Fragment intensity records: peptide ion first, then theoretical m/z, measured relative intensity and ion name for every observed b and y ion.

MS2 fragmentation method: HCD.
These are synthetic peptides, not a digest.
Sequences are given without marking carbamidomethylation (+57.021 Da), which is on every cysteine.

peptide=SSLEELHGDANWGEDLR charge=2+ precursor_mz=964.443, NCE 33
175.0713 5 b2
175.1190 21 y1
288.1554 9 b3
288.2030 92 y2
403.2299 10 y3
417.1980 13 b4
546.2406 16 b5
589.2940 14 y5
635.2840 29 y11^2
659.3246 6 b6
691.8260 7 y12^2
756.3473 3 y13^2
775.3734 10 y6
796.3835 18 b7
820.8686 5 y14^2
889.4163 14 y7
960.4534 46 y8
968.4319 10 b9
1039.4691 5 b10
1075.4803 16 y9
1132.5018 100 y10
1153.5120 5 b11
1269.5607 70 y11
1339.5913 4 b12
1382.6448 27 y12
1511.6874 10 y13
1640.6824 14 b15

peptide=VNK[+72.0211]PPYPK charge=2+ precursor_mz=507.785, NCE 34
147.1128 7 y1
214.1186 10 b2
244.1656 35 y2
256.1474 1 b4^2
301.1708 2 y5^2
401.2289 4 y6^2
407.2289 5 y3
414.2347 17 b3
458.2504 2 y7^2
504.2816 14 y4
511.2875 1 b4
601.3344 100 y5
608.3402 1 b5
771.4036 1 b6
801.4505 20 y6
915.4935 14 y7

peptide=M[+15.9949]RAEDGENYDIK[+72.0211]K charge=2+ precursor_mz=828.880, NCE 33
147.1128 23 y1
304.1438 2 b2
347.2289 100 y2
375.1809 1 b3
403.1609 1 b7^2
460.1823 5 b8^2
460.3130 26 y3
504.2235 5 b4
541.7140 4 b9^2
575.3399 7 y4
599.2275 7 b10^2
619.2504 25 b5
676.2719 3 b6
738.4033 4 y5
755.3626 2 y12^2
805.3145 13 b7
852.4462 4 y6
919.3574 16 b8
1038.5103 12 y8
1082.4208 4 b9
1153.5371 4 y9
1197.4478 67 b10
1282.5797 3 y10
1310.5317 21 b11
1353.6168 4 y11
1510.6478 7 b12

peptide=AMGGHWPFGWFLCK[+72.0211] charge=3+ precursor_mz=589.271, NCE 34
110.0706 10 y1^2
203.0849 98 b2
260.1064 100 b3
317.1278 18 b4
737.3188 8 b7
774.3392 11 b13^2
782.3637 20 y12^2

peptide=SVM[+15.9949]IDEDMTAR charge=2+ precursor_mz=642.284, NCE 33
175.1190 13 y1
187.1077 24 b2
246.1561 5 y2
334.1431 32 b3
347.2037 9 y3
447.2272 1 b4
478.2442 23 y4
549.2337 4 y9^2
593.2712 17 y5
722.3138 34 y6
806.3237 1 b7
837.3407 100 y7
950.4247 69 y8
1097.4602 24 y9

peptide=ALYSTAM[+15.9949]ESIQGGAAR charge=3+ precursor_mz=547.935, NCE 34
175.1190 100 y1
185.1284 4 b2
246.1561 7 y2
317.1932 9 y3
374.2146 14 y4
518.2480 10 y10^2
559.2947 13 y6
729.3381 6 y14^2
785.8801 35 y15^2

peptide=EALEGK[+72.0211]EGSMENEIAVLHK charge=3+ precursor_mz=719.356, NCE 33
147.1128 24 y1
201.0870 97 b2
284.1717 74 y2
314.1711 26 b3
397.2558 66 y3
443.2137 11 b4
496.3242 41 y4
567.3613 100 y5
635.8267 7 y11^2
664.3373 9 y12^2
680.4454 52 y6
728.8586 15 y13^2
809.4880 25 y7
829.3938 14 b7
857.4274 13 y15^2
923.5309 44 y8
973.4473 9 b9
1052.5735 58 y9
1183.6140 30 y10
1270.6460 12 y11
1327.6675 41 y12
1456.7101 24 y13

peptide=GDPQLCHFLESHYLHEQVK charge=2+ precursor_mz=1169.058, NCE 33
147.1128 34 y1
173.0557 100 b2
246.1812 33 y2
374.2398 20 y3
503.2824 14 y4

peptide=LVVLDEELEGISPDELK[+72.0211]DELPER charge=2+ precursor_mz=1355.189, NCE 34
175.1190 27 y1
213.1598 27 b2
312.2282 24 b3
401.2143 45 y3
514.2984 20 y4
643.3409 28 y5
798.4244 13 b7
958.4840 12 y7
1040.5510 8 b9
1071.5681 14 y8
1200.6107 11 y9
1412.6903 61 y11
1499.7224 100 y12
1612.8065 12 y13
1669.8279 38 y14